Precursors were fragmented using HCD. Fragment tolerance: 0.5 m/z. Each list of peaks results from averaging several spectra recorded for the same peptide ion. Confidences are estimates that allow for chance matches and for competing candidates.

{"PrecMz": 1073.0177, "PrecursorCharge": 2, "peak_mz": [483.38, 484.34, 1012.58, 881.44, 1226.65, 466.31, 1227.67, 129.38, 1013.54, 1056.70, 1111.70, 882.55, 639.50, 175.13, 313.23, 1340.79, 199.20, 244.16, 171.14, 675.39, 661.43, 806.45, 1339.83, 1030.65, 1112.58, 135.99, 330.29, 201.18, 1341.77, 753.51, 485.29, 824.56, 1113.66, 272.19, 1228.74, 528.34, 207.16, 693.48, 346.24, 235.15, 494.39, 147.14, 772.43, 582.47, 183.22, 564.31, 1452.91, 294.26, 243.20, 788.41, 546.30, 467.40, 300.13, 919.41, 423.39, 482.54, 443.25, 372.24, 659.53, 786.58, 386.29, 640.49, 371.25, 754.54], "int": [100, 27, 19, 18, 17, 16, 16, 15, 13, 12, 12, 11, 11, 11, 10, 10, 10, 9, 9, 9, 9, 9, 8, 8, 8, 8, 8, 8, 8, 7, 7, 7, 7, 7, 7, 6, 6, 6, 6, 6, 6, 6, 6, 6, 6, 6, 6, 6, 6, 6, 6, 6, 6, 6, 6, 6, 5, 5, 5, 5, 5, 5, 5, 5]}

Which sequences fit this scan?
SFEAEELLDVMGANGVPPNR (high, 99%)

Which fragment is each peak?
175.13	y1
386.29	y3
483.38	y4
582.47	y5
639.50	y6
753.51	y7
824.56	y8
881.44	y9
1012.58	y10
1111.70	y11
1226.65	y12
1339.83	y13
1452.91	y14
235.15	b2
564.31	b5
693.48	b6
806.45	b7
919.41	b8
272.19	y2-17
466.31	y4-17
661.43	y13-18^2
346.24	b3-18
546.30	b5-18
675.39	b6-18
788.41	b7-18
207.16	a2
467.40	y4-17 13C
484.34	y4 13C
640.49	y6 13C
882.55	y9 13C
1013.54	y10 13C
1112.58	y11 13C
1227.67	y12 13C

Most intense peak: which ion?
Ion: y4. m/z: 483.38. Corresponds to the last 4 residues (PPNR), charge 1+.

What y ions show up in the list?
y1, y3, y4, y5, y6, y7, y8, y9, y10, y11, y12, y13 and y14.

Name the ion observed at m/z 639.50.
m/z 639.50, ion y6, the last 6 residues (GVPPNR), charge 1+.